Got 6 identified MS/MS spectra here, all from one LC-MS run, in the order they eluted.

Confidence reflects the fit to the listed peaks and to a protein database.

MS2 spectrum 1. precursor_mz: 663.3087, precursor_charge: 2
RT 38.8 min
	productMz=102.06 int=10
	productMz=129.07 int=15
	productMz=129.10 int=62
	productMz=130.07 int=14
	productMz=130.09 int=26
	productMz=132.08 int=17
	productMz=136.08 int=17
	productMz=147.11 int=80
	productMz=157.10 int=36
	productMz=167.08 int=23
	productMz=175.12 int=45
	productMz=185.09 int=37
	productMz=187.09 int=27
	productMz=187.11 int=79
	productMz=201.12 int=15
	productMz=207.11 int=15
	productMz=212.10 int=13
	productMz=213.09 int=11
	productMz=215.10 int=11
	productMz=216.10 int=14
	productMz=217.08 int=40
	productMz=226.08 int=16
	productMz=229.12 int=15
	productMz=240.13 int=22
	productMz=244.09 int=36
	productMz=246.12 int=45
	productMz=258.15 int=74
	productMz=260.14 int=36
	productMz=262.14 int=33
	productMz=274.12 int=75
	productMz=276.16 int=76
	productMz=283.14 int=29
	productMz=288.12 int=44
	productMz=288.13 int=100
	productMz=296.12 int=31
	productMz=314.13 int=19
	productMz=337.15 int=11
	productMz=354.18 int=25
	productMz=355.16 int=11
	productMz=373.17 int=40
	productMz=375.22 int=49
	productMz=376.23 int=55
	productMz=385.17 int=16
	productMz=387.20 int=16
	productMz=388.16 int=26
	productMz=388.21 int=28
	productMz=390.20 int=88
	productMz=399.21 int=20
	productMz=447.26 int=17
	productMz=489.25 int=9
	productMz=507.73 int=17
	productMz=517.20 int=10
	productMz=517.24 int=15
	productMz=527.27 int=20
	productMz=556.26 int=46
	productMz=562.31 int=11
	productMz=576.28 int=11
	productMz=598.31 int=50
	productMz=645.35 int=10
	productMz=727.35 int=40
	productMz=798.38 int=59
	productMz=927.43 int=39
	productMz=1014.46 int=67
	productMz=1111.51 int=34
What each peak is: 175.12: y1, 399.21: y3, 527.27: y4, 598.31: y5, 727.35: y6, 798.38: y7, 927.43: y8, 1014.46: y9, 507.73: y9²⁺, 1111.51: y10, 556.26: y10²⁺, 215.10: b2, 187.11: a2, 288.12: internal SEA, 296.12: internal PSE-H2O, 314.13: internal PSE, 385.17: internal PSEA, 102.06: imm E
Putative IDs:
- DVPSEAEAQSHR: near certain
Intensity explained: 31%; Bonds covered: 9 of 11; Species: Staphylococcus aureus

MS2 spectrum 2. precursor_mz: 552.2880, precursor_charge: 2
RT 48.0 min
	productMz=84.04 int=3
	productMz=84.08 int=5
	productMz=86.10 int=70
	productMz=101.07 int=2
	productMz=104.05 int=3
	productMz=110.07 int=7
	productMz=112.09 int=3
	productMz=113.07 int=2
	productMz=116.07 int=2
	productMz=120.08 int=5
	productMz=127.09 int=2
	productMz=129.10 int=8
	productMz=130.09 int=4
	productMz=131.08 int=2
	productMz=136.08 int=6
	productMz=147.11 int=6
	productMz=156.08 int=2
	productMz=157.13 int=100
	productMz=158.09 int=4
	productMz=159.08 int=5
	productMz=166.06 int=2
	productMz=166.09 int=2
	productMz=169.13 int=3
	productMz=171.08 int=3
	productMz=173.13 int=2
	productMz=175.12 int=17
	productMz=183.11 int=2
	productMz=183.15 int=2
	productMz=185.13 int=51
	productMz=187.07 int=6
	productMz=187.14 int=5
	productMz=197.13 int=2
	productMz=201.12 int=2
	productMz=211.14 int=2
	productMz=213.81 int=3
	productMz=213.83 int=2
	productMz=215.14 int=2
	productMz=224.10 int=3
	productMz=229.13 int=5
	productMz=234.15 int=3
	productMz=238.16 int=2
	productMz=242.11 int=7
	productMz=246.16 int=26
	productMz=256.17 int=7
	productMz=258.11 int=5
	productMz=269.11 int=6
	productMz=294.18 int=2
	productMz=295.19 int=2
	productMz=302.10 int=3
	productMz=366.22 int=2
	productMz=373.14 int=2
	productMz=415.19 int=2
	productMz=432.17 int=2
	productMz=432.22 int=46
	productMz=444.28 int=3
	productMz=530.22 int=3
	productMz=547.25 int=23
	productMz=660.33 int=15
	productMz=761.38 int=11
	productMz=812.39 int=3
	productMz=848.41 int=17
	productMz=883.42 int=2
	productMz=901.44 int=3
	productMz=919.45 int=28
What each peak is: 175.12: y1, 246.16: y2, 432.22: y4, 547.25: y5, 660.33: y6, 761.38: y7, 848.41: y8, 919.45: y9, 185.13: b2, 256.17: b3, 158.09: y1-NH3, 229.13: y2-NH3, 415.19: y4-NH3, 530.22: y5-NH3, 901.44: y9-H2O, 238.16: b3-H2O, 157.13: a2, 131.08: internal AS-CO, 159.08: internal AS, 187.07: internal GE, 187.14: internal TI-CO, 197.13: internal TI-H2O, 215.14: internal TI, 258.11: internal GEA, 302.10: internal DGE, 373.14: internal DGEA, 84.04: imm E-H2O, 86.10: imm L/I, 112.09: imm R-NH3
Putative IDs:
- AIASTIDGEAR: near certain
Intensity explained: 81%; Bonds covered: 8 of 10; Species: Staphylococcus aureus

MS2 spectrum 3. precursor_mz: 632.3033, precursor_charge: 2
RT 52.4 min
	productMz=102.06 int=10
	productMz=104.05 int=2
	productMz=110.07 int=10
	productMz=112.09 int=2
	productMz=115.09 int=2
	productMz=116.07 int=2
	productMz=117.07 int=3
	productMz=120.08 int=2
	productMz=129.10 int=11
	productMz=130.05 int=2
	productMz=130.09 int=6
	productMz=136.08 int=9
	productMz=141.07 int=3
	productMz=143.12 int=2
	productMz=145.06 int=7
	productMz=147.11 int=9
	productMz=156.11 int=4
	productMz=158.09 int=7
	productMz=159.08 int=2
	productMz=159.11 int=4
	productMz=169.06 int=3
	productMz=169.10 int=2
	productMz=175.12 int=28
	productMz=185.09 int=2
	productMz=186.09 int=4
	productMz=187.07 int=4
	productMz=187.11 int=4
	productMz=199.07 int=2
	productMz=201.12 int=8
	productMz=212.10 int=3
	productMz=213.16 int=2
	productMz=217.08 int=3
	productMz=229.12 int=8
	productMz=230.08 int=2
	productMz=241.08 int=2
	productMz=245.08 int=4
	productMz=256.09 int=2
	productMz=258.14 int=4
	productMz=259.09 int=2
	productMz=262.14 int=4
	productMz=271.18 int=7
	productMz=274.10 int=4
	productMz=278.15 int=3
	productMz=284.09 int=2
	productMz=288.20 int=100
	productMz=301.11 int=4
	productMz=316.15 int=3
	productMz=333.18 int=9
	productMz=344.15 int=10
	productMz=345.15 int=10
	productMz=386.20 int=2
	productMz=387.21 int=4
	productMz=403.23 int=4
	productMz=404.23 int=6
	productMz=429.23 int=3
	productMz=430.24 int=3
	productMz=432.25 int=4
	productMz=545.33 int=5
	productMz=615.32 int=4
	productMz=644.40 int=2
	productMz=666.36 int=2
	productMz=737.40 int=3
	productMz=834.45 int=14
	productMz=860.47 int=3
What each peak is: 175.12: y1, 666.36: y5, 737.40: y6, 834.45: y7, 186.09: b2, 301.11: b3, 169.06: b2-NH3, 284.09: b3-NH3, 158.09: a2, 102.06: imm E, 112.09: imm R-NH3, 136.08: imm Y
Putative IDs:
- ANDEPAYNLTR: near certain
Intensity explained: 22%; Bonds covered: 6 of 10

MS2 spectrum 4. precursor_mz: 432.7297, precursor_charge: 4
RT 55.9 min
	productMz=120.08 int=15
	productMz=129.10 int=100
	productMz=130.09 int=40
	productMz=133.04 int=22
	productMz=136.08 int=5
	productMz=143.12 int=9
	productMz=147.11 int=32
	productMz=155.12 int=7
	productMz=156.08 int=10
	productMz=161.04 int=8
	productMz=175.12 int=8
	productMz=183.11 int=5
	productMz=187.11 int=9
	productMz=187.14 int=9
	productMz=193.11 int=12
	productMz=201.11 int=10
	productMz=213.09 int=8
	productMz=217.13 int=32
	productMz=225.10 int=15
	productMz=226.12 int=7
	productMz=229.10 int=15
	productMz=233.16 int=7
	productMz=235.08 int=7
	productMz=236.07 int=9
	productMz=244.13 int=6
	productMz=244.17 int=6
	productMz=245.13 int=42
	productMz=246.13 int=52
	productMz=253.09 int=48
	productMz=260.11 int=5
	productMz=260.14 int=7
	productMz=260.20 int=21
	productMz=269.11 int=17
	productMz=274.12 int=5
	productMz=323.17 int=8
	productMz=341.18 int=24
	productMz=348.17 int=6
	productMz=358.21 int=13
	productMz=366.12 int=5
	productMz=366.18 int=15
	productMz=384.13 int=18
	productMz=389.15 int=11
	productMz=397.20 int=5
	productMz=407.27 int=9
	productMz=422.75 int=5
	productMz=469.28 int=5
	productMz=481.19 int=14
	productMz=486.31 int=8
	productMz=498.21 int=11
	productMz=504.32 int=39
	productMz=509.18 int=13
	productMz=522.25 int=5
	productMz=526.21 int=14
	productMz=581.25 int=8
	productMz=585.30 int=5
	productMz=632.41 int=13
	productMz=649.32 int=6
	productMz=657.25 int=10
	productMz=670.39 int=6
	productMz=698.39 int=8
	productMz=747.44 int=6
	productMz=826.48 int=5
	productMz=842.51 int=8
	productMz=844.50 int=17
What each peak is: 147.11: y1, 260.20: y2, 407.27: y3, 504.32: y4, 632.41: y5, 747.44: y6, 844.50: y7, 422.75: y7²⁺, 260.11: b2, 129.10: y1-H2O, 130.09: y1-NH3, 486.31: y4-H2O, 826.48: y7-H2O, 341.18: internal KPD, 358.21: internal PFI, 366.18: internal LDH, 384.13: internal DHM, 389.15: internal C(+57.02)LD, 397.20: internal HMK, 469.28: internal KPDK, 526.21: internal C(+57.02)LDH, 585.30: internal PDKPF, 698.39: internal PDKPFI, 120.08: imm F, 133.04: imm C(cam)
Putative IDs:
- VC(+57.02)LDHMKPDKPFIK: near certain
Intensity explained: 49%; Bonds covered: 8 of 13; Species: Staphylococcus aureus

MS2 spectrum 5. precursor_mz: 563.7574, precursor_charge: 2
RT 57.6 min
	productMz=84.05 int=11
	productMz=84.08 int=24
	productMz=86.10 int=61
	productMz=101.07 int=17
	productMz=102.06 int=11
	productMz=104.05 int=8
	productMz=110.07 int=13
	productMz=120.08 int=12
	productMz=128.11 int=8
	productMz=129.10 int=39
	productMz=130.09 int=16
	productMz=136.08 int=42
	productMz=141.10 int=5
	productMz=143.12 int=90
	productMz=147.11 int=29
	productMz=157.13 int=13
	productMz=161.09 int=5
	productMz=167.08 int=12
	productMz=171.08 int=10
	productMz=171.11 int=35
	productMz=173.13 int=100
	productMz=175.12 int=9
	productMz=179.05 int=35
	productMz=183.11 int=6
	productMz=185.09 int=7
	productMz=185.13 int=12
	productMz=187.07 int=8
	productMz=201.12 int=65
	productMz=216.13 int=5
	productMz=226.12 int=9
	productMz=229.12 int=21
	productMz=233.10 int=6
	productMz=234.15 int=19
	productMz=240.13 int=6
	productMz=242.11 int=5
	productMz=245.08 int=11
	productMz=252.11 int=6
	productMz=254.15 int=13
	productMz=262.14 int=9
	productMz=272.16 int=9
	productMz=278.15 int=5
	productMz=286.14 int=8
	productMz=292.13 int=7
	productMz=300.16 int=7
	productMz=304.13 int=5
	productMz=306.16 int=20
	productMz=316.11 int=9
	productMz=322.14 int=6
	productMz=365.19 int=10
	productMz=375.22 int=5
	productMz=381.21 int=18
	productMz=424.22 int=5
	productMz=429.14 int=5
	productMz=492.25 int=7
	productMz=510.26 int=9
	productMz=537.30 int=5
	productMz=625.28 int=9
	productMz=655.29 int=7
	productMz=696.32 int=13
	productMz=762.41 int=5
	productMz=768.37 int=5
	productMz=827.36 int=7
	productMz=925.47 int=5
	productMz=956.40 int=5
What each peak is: 147.11: y1, 234.15: y2, 381.21: y3, 510.26: y4, 625.28: y5, 696.32: y6, 827.36: y7, 956.40: y8, 171.11: b2, 300.16: b3, 129.10: y1-H2O, 130.09: y1-NH3, 216.13: y2-H2O, 492.25: y4-H2O, 143.12: a2, 272.16: a3, 316.11: internal ADE, 84.05: imm E-H2O, 84.08: imm K-NH3, 102.06: imm E, 104.05: imm M, 120.08: imm F
Putative IDs:
- AVEMADEFSK: near certain
Intensity explained: 39%; Bonds covered: 8 of 9

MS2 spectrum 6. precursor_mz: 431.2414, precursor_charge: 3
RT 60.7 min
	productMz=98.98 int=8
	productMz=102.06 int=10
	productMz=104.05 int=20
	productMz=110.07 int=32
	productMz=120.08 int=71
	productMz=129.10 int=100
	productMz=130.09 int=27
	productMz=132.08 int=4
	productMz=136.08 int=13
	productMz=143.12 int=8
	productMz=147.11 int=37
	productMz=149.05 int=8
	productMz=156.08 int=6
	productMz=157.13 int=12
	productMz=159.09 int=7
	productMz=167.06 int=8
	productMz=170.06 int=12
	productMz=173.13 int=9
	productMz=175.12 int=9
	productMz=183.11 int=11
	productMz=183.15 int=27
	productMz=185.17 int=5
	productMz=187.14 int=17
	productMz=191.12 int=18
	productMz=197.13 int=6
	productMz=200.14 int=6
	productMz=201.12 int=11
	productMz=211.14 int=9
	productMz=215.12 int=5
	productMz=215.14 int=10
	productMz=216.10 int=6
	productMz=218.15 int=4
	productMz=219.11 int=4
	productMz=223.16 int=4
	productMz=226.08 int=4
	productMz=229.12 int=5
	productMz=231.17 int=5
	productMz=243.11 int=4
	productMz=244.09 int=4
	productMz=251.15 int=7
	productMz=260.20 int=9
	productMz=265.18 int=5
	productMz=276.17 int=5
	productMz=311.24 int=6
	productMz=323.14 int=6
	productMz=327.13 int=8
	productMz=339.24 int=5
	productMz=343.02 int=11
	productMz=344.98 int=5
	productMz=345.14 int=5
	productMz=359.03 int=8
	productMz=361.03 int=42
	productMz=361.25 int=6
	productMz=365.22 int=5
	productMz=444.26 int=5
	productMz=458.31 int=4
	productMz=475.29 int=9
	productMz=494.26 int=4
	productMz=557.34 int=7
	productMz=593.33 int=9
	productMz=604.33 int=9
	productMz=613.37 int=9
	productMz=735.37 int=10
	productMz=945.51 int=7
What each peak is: 147.11: y1, 260.20: y2, 361.25: y3, 475.29: y4, 604.33: y5, 735.37: y6, 945.51: y8, 219.11: b2, 444.26: b4, 557.34: b5, 129.10: y1-H2O, 130.09: y1-NH3, 191.12: a2, 327.13: internal ENT-H2O, 339.24: internal KPI, 345.14: internal ENT, 102.06: imm E, 104.05: imm M, 120.08: imm F
Putative IDs:
- AFKPIMENTLK: near certain
Intensity explained: 47%; Bonds covered: 9 of 10

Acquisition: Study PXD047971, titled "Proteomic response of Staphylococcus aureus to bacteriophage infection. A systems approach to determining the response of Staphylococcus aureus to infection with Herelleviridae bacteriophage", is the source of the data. The sample analysed here came from Staphylococcus aureus. Recorded for this sample: strain: SA191REV (sequence type 239); material: cells; medium: LB. Protease used: trypsin. These spectra were measured on Q Exactive HF.